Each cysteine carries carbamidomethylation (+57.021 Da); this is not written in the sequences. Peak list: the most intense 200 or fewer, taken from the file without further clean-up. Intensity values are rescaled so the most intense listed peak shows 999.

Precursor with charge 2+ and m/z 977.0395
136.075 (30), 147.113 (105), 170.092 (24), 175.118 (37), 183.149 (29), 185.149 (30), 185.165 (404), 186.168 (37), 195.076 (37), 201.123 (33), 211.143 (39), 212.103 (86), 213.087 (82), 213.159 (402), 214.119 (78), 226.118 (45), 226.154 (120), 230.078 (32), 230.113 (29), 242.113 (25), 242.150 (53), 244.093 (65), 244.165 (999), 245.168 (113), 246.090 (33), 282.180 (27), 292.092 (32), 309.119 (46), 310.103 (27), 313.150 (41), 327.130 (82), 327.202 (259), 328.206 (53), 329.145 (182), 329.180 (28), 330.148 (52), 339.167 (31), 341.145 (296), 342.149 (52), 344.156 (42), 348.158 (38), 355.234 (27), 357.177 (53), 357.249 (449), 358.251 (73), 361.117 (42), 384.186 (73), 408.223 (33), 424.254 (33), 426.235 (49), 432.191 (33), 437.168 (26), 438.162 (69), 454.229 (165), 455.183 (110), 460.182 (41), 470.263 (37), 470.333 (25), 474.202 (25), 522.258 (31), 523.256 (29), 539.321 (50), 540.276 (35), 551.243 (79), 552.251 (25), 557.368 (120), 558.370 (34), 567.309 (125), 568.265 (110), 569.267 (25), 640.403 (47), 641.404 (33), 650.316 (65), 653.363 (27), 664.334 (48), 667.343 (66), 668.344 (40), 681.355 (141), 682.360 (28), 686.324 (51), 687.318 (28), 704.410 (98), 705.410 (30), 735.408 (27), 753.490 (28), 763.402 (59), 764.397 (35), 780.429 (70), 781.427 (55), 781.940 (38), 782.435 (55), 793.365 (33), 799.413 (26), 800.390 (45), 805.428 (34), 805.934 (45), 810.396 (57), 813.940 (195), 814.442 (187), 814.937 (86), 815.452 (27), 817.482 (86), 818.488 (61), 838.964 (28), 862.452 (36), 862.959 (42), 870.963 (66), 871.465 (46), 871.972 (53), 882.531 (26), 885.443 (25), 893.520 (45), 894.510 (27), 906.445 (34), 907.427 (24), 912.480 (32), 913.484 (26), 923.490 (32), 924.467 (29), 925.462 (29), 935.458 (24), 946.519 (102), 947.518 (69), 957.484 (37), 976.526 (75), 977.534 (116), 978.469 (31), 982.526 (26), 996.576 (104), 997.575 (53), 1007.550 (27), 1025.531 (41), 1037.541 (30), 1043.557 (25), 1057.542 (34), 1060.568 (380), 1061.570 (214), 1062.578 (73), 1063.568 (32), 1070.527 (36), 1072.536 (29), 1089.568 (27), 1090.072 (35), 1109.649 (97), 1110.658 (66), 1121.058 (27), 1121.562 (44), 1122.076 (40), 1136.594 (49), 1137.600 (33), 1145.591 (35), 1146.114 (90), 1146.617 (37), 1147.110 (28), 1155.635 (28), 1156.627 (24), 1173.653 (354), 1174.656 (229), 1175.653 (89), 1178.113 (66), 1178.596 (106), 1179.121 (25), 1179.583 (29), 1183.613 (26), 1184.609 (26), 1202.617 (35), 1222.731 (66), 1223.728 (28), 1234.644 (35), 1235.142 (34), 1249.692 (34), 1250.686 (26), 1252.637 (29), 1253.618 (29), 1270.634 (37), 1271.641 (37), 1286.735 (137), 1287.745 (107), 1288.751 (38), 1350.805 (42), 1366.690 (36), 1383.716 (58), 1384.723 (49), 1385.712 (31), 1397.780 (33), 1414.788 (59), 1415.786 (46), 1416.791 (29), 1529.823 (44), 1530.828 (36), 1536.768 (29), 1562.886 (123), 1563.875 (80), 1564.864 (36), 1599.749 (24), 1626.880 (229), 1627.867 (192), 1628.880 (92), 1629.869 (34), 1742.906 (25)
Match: LVNPDQLLNEIM[Oxidation]SILPK (prob. 0.99)
Theoretical neutral mass: 1952.0652 Da | Explained intensity: 72% | Cleavages seen: 15 of 16 | Source protein: Maternal embryonic leucine zipper kinase (MELK, Q14680) | Protein positions: 568-584 | Precursor neutral mass: 1952.064 Da | Residues whose order the peaks leave open: L1-V2
What each peak is:
y1 147.113
y2 244.165
y3 357.249
y4 470.333
y5 557.368
y7 817.482
y8 946.519
y9 1060.568
y10 1173.653
y11 1286.735
y12 1414.788
y13 1529.823
y14 1626.880
y14^2 813.940
y15^2 870.963
b2 213.159
b3 327.202
b4 424.254
b6 667.343
b7 780.429
b9 1007.550
b10 1136.594
b11 1249.692
y2-H2O 226.154
y6-CH4SO 640.403
y7-CH4SO 753.490
y8-CH4SO 882.531
y9-CH4SO 996.576
y10-CH4SO 1109.649
y10-H2O 1155.635
y11-CH4SO 1222.731
y12-CH4SO 1350.805
y12-NH3 1397.780
y14-CH4SO 1562.886
y14-CH4SO^2 781.940
y14-NH3^2 805.428
y15-CH4SO^2 838.964
y15-NH3^2 862.452
b5-NH3 522.258
b6-NH3 650.316
b7-NH3 763.402
a2 185.165
LP-CO internal 183.149
SI internal 201.123
LP internal 211.143
NP internal 212.103
PD internal 213.087
VN internal 214.119
QL internal 242.150
DQ internal 244.093
NPD internal 327.130
IM[Oxidation]S-H2O internal 330.148
PDQ internal 341.145
IM[Oxidation]S internal 348.158
QLL internal 355.234
DQL internal 357.177
PDQL internal 454.229
NPDQ internal 455.183
DQLL internal 470.263
PDQLL internal 567.309
PDQLLN internal 681.355
a2 M+1 186.168
y2 M+1 245.168
b3 M+1 328.206
PDQ internal M+1 342.149
y3 M+1 358.251
y5 M+1 558.370
y6-CH4SO M+1 641.404
b6 M+1 668.344
PDQLLN internal M+1 682.360
b7-NH3 M+1 764.397
b7 M+1 781.427
y14-CH4SO^2 M+1 782.435
y14-NH3^2 M+1 805.934
y14^2 M+1 814.442
y14^2 M+2 814.937
y14^2 M+3 815.452
y7 M+1 818.488
y15-NH3^2 M+1 862.959
y15^2 M+1 871.465
y15^2 M+2 871.972
y8 M+1 947.518
y9-CH4SO M+1 997.575
y9 M+1 1061.570
y9 M+2 1062.578
y9 M+3 1063.568
y10-CH4SO M+1 1110.658
b10 M+1 1137.600
y10-H2O M+1 1156.627
y10 M+1 1174.656
y10 M+2 1175.653
y11-CH4SO M+1 1223.728
b11 M+1 1250.686
y11 M+1 1287.745
y11 M+2 1288.751
y12 M+1 1415.786
y12 M+2 1416.791
y13 M+1 1530.828
y14-CH4SO M+1 1563.875
y14-CH4SO M+2 1564.864
y14 M+1 1627.867
y14 M+2 1628.880
y14 M+3 1629.869

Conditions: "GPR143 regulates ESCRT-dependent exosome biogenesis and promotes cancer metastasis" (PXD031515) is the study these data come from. The sample material stems from Homo sapiens. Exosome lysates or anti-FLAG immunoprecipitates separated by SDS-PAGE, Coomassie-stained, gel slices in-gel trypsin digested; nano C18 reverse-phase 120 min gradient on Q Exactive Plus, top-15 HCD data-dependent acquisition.